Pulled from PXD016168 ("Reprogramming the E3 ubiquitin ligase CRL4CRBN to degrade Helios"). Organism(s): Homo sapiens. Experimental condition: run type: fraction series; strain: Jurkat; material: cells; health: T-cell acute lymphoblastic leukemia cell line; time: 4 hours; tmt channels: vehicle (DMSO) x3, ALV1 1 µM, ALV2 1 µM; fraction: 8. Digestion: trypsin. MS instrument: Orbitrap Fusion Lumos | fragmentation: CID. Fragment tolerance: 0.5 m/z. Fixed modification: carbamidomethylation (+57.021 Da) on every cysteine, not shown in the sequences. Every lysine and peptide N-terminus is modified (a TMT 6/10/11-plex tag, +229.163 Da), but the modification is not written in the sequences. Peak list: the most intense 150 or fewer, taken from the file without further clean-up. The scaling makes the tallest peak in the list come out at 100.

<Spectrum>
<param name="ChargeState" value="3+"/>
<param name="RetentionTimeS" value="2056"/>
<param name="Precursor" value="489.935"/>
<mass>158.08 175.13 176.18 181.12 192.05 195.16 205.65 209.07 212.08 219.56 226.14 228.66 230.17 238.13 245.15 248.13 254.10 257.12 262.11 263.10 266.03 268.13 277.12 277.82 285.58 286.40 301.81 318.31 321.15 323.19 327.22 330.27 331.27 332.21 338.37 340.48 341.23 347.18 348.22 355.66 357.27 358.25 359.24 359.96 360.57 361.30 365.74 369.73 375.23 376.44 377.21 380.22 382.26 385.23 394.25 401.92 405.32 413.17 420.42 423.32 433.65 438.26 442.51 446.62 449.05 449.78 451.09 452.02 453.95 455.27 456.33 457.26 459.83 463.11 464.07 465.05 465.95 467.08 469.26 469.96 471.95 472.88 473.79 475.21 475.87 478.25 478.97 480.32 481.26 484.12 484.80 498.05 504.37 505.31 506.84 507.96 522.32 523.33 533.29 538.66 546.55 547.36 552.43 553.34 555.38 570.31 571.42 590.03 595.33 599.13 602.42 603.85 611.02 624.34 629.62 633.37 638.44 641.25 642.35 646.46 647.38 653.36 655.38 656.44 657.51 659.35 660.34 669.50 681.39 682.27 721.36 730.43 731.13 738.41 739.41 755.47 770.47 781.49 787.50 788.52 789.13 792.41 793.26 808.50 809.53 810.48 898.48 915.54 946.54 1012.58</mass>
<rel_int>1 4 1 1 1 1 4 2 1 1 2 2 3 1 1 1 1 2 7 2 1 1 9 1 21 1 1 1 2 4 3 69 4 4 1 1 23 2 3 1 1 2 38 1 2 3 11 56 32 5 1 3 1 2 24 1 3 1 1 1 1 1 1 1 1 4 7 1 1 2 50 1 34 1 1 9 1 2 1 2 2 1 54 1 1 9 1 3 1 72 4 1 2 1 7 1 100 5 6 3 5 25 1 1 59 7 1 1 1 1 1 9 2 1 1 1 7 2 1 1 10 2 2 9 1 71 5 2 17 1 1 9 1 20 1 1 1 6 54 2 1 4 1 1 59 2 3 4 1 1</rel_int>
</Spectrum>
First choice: EPPQGAHFLSR 0.99
Mods: only the fixed ones; Monoisotopic mass: 1466.7833 Da; Intensity explained: 78%; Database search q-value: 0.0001; Measured neutral mass: 1466.783 Da; Order not fixed by the main ion series: none
Peak labels: 175.13 y1+ | 262.11 y2+ | 375.23 y3+ | 522.32 y4+ | 659.35 y5+ | 330.27 y5++ | 730.43 y6+ | 365.74 y6++ | 787.50 y7+ | 394.25 y7++ | 915.54 y8+ | 506.84 y9++ | 555.38 y10++ | 359.24 b1+ | 456.33 b2+ | 277.12 b3++ | 681.39 b4+ | 341.23 b4++ | 738.41 b5+ | 369.73 b5++ | 809.53 b6+ | 405.32 b6++ | 473.79 b7++ | 547.36 b8++ | 603.85 b9++ | 647.38 b10++ | 358.25 y3-NH3+ | 898.48 y8-NH3+ | 792.41 b6-NH3+ | 465.05 b7-H2O++ | 653.36 a4+ | 484.12 precursor-H2O+++ | 457.26 b2+ M+1 | 523.33 y4+ M+1 | 660.34 y5+ M+1 | 682.27 b4+ M+1 | 739.41 b5+ M+1 | 788.52 y7+ M+1 | 793.26 b6-NH3+ M+1 | 810.48 b6+ M+1